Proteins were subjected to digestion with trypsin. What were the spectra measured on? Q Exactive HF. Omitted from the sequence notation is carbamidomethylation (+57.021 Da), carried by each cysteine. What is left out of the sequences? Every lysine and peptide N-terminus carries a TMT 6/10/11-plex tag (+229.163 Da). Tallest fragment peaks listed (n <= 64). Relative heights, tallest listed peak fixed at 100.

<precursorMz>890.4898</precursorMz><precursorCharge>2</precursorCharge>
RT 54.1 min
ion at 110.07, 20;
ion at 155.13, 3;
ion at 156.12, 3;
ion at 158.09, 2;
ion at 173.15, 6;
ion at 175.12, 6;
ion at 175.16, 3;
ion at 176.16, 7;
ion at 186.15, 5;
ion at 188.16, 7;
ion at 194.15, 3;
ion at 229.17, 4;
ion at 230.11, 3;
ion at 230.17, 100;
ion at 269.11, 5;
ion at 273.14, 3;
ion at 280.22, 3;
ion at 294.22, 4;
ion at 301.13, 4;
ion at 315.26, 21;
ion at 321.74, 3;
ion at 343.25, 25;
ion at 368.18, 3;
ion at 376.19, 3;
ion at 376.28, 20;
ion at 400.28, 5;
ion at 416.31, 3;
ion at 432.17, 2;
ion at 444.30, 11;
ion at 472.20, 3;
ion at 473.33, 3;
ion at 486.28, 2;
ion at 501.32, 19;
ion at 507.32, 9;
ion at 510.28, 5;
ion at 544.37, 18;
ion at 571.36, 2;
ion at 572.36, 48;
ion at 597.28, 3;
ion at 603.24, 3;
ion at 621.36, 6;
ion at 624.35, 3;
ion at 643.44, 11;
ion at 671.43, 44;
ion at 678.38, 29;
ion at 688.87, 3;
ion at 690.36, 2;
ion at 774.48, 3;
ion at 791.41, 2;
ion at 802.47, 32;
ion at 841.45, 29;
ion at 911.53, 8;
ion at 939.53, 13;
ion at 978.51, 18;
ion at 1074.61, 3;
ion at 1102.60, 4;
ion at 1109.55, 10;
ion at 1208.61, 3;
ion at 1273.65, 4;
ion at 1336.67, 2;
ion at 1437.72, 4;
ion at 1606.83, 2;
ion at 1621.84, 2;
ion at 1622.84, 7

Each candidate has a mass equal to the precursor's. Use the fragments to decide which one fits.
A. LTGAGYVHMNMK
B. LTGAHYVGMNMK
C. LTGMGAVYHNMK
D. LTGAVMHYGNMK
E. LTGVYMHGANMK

LTGAVMHYGNMK, choice D. Matched b and y ions by option: 11 for A, 12 for B, 9 for C, 19 for D and 9 for E.

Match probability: 99%
Ions assigned:
376.28 y1
507.32 y2
621.36 y3
678.38 y4
841.45 y5
978.51 y6
1109.55 y7
1208.61 y8
1336.67 y10
1437.72 y11
343.25 b1
444.30 b2
501.32 b3
572.36 b4
671.43 b5
802.47 b6
939.53 b7
1102.60 b8
1273.65 b10
315.26 a1
416.31 a2
473.33 a3
544.37 a4
643.44 a5
774.48 a6
911.53 a7
230.11 internal TGA
269.11 internal MH
273.14 internal HY-CO
301.13 internal HY
368.18 internal VMH
432.17 internal MHY
472.20 internal HYGN
110.07 H immonium
230.17 tag ion